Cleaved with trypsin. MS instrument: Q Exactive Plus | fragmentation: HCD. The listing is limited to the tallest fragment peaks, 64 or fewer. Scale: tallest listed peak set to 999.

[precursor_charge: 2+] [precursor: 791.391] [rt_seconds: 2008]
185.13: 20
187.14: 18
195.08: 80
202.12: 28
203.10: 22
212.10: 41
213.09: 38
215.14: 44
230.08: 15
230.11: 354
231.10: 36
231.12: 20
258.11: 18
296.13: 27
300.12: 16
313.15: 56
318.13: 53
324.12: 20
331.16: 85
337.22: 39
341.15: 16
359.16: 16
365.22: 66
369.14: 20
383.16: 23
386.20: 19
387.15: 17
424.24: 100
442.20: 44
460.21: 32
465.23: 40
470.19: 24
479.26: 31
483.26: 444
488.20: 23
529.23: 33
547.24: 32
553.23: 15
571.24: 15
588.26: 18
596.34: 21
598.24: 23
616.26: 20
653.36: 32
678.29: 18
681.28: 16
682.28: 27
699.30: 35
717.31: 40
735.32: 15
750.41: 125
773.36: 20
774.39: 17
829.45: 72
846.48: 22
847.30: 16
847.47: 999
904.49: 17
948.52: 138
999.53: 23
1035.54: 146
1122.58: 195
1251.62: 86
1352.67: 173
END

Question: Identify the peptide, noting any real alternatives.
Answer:
- TQTESSTPPGIPGGSR[+10.0083], 99%

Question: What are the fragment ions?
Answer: {"185.13": "y1", "202.12": "a2", "203.10": "TE-CO internal", "212.10": "b2-H2O", "213.09": "b2-NH3", "230.11": "b2", "231.10": "TE internal", "300.12": "TES-H2O internal", "313.15": "b3-H2O", "318.13": "TES internal", "331.16": "b3", "341.15": "QTE-H2O internal", "359.16": "QTE internal", "365.22": "PPGI internal", "386.20": "y4", "424.24": "y9^2+", "442.20": "b4-H2O", "460.21": "b4", "479.26": "PGIPGG internal", "483.26": "y5", "529.23": "b5-H2O", "547.24": "b5", "596.34": "y6", "616.26": "b6-H2O", "653.36": "y7", "717.31": "b7-H2O", "735.32": "b7", "750.41": "y8", "829.45": "y9-H2O", "847.47": "y9", "948.52": "y10", "1035.54": "y11", "1122.58": "y12", "1251.62": "y13", "1352.67": "y14"}

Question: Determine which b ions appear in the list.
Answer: b2, b3, b4, b5 and b7.

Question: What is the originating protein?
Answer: 3-phosphoinositide-dependent protein kinase 1 (PDPK1, O15530), residues 31 to 46; it is shared, with other genes numbering 1.

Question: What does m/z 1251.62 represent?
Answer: The m/z 1251.62 peak is y13, meaning the last 13 residues (ESSTPPGIPGGSR), charge 1+.

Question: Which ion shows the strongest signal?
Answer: m/z 847.47 = y9; the last 9 residues (PPGIPGGSR), charge 1+.